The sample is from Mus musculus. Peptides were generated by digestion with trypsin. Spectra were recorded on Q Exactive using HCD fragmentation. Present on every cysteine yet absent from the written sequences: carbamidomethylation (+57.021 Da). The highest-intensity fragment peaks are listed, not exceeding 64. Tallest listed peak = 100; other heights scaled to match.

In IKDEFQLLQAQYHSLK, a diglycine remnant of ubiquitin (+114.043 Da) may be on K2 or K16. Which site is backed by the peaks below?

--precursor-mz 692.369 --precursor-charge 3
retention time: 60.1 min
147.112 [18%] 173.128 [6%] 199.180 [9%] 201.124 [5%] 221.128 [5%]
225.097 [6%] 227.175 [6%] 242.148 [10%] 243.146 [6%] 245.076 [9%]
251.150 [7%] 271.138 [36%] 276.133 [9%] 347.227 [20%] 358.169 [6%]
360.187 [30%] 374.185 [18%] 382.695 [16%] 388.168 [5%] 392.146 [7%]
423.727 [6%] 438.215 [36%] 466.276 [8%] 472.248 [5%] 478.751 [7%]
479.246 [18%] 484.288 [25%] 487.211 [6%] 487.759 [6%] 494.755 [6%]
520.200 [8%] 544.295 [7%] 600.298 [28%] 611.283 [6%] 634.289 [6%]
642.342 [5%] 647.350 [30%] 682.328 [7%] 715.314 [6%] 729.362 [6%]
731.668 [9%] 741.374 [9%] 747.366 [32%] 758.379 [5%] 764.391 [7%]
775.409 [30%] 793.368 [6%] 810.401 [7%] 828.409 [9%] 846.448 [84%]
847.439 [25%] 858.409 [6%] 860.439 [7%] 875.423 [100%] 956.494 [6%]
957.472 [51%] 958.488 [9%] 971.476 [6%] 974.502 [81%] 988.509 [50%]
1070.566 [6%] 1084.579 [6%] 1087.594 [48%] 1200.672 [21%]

Modification at K2 explains y_7 at 846.448, b_6 at 875.423 and y_8 at 974.502; modification at K16 does not. IK(gg)DEFQLLQAQYHSLK, modified at K2.

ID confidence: 99%
What each peak is:
mz,ion
147.112,y_1
173.128,int SL-CO
199.180,int LL-CO
201.124,int SL
225.097,int HS
227.175,int LL
242.148,int QL
245.076,int DE
276.133,int FQ
347.227,y_3
358.169,int K(gg)D
374.185,b_5++
392.146,int DEF
423.727,y_7++
438.215,b_6++
466.276,y_4-H2O
478.751,y_8-H2O++
479.246,y_8-NH3++
484.288,y_4
487.211,int K(gg)DE
487.759,y_8++
494.755,b_7++
520.200,int DEFQ
544.295,y_9++
600.298,b_4
647.350,y_5
729.362,b_5-H2O
747.366,b_5
758.379,y_6-NH3
775.409,y_6
846.448,y_7
860.439,y_14++
875.423,b_6
956.494,y_8-H2O
957.472,y_8-NH3
971.476,b_7-NH3
974.502,y_8
988.509,b_7
1070.566,y_9-NH3
1087.594,y_9
1200.672,y_10